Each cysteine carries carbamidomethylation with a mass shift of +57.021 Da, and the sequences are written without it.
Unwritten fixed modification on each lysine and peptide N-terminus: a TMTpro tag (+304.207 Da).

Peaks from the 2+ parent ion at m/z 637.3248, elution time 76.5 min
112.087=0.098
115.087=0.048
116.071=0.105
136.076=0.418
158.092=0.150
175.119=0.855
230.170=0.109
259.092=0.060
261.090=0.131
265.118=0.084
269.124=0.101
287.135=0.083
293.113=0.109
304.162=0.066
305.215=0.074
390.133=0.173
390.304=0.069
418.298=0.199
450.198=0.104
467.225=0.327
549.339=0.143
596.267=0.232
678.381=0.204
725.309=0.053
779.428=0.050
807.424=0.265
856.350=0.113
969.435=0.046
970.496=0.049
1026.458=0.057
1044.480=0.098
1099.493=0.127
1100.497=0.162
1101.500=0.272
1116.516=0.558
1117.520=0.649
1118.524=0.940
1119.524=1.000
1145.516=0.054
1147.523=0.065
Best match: LMEEYER - 99%
Bonds covered: 6 of 6
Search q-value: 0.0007
Protein match: Alpha-actinin-2 (ACTN2, P35609)
Residues: 282-288
Taxon: Homo sapiens
Order not shown by the fragments: none
Fragment annotation: [(112.087, "imm R-NH3"), (136.076, "imm Y"), (158.092, "y1-NH3"), (175.119, "y1"), (287.135, "y2-NH3"), (304.162, "y2"), (305.215, "tag ion"), (390.133, "int. MEE"), (390.304, "a1"), (418.298, "b1"), (450.198, "y3-NH3"), (467.225, "y3"), (549.339, "b2"), (596.267, "y4"), (678.381, "b3"), (725.309, "y5"), (779.428, "a4"), (807.424, "b4"), (856.350, "y6"), (970.496, "b5")]

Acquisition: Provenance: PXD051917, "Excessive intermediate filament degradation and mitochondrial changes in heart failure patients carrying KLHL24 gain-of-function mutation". The sample analysed here came from Homo sapiens. Digestion: trypsin. For these measurements the instrument was Orbitrap Exploris 480 and fragmentation was done by HCD.